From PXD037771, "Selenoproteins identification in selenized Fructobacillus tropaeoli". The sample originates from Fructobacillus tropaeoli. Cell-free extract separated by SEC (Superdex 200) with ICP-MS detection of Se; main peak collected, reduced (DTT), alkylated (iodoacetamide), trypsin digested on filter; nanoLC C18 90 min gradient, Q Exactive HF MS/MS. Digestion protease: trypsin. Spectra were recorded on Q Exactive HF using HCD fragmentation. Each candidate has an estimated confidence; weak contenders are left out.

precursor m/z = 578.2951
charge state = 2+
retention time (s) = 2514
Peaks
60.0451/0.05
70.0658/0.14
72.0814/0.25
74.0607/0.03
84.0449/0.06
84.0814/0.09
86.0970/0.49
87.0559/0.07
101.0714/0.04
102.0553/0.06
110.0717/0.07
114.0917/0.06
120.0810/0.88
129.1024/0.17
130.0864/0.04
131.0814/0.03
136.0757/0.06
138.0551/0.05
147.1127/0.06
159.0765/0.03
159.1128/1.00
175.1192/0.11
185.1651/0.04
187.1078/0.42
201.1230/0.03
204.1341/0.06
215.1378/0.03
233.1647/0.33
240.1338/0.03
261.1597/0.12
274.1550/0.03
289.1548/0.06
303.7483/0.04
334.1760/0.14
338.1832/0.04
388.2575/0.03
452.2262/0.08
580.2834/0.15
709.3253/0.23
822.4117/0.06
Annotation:
y1: 175.1192
y2: 338.1832
y3: 452.2262
y4: 580.2834
y5: 709.3253
y6: 822.4117
b2: 187.1078
b3: 334.1760
a1: 60.0451
a2: 159.1128
int FL-CO: 233.1647
int FL: 261.1597
Imm-V: 72.0814
Imm-E-H2O: 84.0449
Imm-L/I: 86.0970
Imm-N: 87.0559
Imm-Q: 101.0714
Imm-E: 102.0553
Imm-F: 120.0810
Imm-Y: 136.0757
Best match: SVFLEQNYR
How sure: 0.99
Other possibilities: nothing close
Modified residues: none
Theoretical neutral mass: 1154.5720 Da
Mass error: +3.1 ppm
Backbone bonds with an ion: 7 of 8
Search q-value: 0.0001